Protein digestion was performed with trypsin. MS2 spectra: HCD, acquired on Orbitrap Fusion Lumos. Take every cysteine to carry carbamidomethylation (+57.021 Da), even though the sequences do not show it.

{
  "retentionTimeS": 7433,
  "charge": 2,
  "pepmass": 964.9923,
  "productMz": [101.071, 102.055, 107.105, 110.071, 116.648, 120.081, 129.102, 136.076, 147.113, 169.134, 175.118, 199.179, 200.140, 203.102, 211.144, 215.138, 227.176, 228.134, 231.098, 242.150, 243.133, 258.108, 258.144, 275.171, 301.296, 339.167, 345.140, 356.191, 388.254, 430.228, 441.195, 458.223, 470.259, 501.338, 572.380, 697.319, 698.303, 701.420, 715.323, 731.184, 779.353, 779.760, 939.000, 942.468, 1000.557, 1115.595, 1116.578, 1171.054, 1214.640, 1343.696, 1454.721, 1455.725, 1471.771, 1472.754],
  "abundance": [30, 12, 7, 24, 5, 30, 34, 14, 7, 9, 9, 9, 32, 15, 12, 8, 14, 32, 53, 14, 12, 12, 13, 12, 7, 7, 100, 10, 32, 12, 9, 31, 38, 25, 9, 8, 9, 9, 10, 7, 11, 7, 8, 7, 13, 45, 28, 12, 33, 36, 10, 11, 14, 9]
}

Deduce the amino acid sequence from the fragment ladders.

With m/z 964.9923 and charge 2+, the precursor has a neutral mass of 1927.970 Da.

y fragments, read from the C-terminus, starting with one water and one proton (19.018):
y1 147.113: +128.095 = K
y2 275.171: +128.058 = Q
y3 388.254: +113.083 = L/I
y4 501.338: +113.084 = L/I
y5 572.380: +71.042 = A
y6 701.420: +129.040 = E
y? 1000.557: +299.137 = a stretch of undetermined residues
y? 1115.595: +115.038 = D
y? 1343.696: +228.101 = possibly D + L/I, or E + V, or M + P, or N + N
y? 1471.771: +128.075 = Q
From the end of the y ladder to the whole peptide (MH+): 457.21 = a stretch of undetermined residues

b series, N-terminal residue first, counted from a proton (1.007):
b2 231.098: +230.091 = possibly E + T, or M + V
b3 345.140: +114.042 = N
b4 458.223: +113.083 = L/I
b6 715.323: +257.100 = possibly A + W, or C(+57.02) + P, or E + Q

b 715.323 plus y 1343.696 differs from the neutral mass plus two protons by 129.03 = E
b 715.323 plus y 1115.595 differs from the neutral mass plus two protons by 99.07 = V

So far the sequence reads <gap 230.091>NLQEVD<gap 299.137>EALLQK, with masses in place of the unread parts. Any L could be I.

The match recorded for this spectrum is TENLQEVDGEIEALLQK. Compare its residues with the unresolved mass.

TE accounts for the 230.091 gap (calc. 230.090).
GEI accounts for the 299.137 gap (calc. 299.148).
Its calculated mass is 1927.974 Da, and the precursor gives 1927.970.

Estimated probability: 0.99
Peak assignments: 101.071 [Q immonium]; 102.055 [E immonium]; 129.102 [y(1)-H2O]; 147.113 [y(1)]; 199.179 [int(LL-CO)]; 200.140 [int(NL-CO)]; 203.102 [a(2)]; 215.138 [int(EI-CO)]; 227.176 [int(LL)]; 228.134 [int(NL)]; 231.098 [b(2)]; 242.150 [int(LQ)]; 243.133 [int(EI)]; 258.108 [int(QE)]; 258.144 [y(2)-NH3]; 275.171 [y(2)]; 345.140 [b(3)]; 356.191 [int(NLQ)]; 388.254 [y(3)]; 430.228 [a(4)]; 441.195 [b(4)-NH3]; 458.223 [b(4)]; 470.259 [int(LQEV)]; 501.338 [y(4)]; 572.380 [y(5)]; 697.319 [b(6)-H2O]; 698.303 [b(6)-NH3]; 701.420 [y(6)]; 715.323 [b(6)]; 1000.557 [y(9)]; 1115.595 [y(10)]; 1343.696 [y(12)]; 1454.721 [y(13)-NH3]; 1455.725 [y(13)-NH3 isotope]; 1471.771 [y(13)]